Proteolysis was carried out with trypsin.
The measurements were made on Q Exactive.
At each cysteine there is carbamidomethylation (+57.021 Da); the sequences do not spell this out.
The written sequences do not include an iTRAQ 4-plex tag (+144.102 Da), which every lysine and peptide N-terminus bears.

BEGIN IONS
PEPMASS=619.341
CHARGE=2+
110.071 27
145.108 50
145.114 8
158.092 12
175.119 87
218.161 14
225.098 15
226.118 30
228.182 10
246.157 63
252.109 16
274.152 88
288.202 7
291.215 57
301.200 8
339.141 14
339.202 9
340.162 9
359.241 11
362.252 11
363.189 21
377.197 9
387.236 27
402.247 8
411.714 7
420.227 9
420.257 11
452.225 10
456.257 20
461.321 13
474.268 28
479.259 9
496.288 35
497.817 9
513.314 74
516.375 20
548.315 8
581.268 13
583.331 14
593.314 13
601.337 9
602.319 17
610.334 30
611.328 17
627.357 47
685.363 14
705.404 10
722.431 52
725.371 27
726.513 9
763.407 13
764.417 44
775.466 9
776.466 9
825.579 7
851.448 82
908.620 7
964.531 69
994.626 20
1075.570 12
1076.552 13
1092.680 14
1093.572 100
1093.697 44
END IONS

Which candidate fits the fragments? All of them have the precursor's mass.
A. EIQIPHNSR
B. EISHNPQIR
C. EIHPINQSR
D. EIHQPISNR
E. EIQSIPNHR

Best fit: B
Matching b and y ions: 5 for A, 14 for B, 5 for C, 5 for D and 6 for E.

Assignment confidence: 99%
Ion assignments: 175.119 y1 | 288.202 y2 | 513.314 y4 | 627.357 y5 | 764.417 y6 | 851.448 y7 | 964.531 y8 | 274.152 b1 | 387.236 b2 | 474.268 b3 | 611.328 b4 | 725.371 b5 | 363.189 b5++ | 411.714 b6++ | 158.092 y1-NH3 | 496.288 y4-NH3 | 456.257 b3-H2O | 593.314 b4-H2O | 246.157 a1 | 359.241 a2 | 583.331 a4 | 610.334 p-H2O++ | 225.098 int. SH | 226.118 int. PQ | 252.109 int. HN | 339.141 int. SHN | 339.202 int. PQI | 340.162 int. NPQ | 452.225 int. ISHN | 110.071 H immonium | 145.108 whole tag